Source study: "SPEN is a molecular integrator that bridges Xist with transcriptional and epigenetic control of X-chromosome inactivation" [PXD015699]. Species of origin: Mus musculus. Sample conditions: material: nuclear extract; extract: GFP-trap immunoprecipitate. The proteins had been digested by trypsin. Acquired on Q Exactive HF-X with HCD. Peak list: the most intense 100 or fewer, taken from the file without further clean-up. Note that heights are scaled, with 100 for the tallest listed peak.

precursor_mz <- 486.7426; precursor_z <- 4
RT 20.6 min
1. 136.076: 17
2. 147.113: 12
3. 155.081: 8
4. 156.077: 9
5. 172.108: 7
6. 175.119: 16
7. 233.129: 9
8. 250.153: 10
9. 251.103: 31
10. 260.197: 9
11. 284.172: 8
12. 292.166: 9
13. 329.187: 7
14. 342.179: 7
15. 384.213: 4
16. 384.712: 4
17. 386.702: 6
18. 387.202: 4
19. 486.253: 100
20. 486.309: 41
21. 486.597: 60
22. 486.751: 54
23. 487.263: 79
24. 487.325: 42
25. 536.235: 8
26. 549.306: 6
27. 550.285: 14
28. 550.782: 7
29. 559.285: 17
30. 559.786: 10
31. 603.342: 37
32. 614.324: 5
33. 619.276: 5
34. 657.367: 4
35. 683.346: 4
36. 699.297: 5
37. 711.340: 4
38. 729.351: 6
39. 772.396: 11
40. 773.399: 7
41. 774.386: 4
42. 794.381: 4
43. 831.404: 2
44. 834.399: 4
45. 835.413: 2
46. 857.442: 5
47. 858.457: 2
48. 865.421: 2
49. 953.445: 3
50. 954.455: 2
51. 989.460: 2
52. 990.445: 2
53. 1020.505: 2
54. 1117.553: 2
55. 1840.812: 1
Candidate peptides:
* DYKEYKPYKDDSKHK	almost certain
Modified residues: none
Chemical formula: C88H130N22O28
Precursor error: -0.6 ppm
Bonds covered: 10 of 14
Protein match: Bcl-2-associated transcription factor 1 (Bclaf1, Q8K019)
Neutral mass: 1942.941 Da
Peaks accounted for:
| m/z | ion |
|---|---|
| 147.113 | y1 |
| 284.172 | y2 |
| 250.153 | y4++ |
| 614.324 | y5 |
| 729.351 | y6 |
| 857.442 | y7 |
| 1020.505 | y8 |
| 1117.553 | y9 |
| 559.285 | y9++ |
| 536.235 | b4 |
| 699.297 | b5 |
| 711.340 | y6-H2O |
| 550.285 | y9-H2O++ |
| 251.103 | a2 |
| 292.166 | YK internal |
| 136.076 | Y immonium |
| 550.782 | y9-H2O++ isotope |
| 559.786 | y9++ isotope |